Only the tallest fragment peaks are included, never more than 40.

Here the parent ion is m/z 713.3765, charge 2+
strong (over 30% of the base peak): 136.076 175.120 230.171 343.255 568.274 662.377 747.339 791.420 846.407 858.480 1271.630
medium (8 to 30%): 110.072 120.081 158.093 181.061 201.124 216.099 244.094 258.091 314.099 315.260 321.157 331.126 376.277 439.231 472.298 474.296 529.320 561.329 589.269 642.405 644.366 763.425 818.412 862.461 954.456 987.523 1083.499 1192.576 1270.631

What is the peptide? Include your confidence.
[+229.1629]-IEGLTN[+0.9840]ETYR
ID confidence: almost certain

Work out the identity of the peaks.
[(136.08, "immonium Y"), (158.09, "y1-NH3"), (175.12, "y1"), (230.17, "intact tag"), (315.26, "a1"), (321.16, "y2-NH3"), (343.26, "b1"), (439.23, "y3"), (472.30, "b2"), (529.32, "b3"), (568.27, "y4"), (642.41, "b4"), (858.48, "b6"), (954.46, "y8"), (987.52, "b7"), (1083.50, "y9")]

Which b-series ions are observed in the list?
b1, b2, b3, b4, b6 and b7.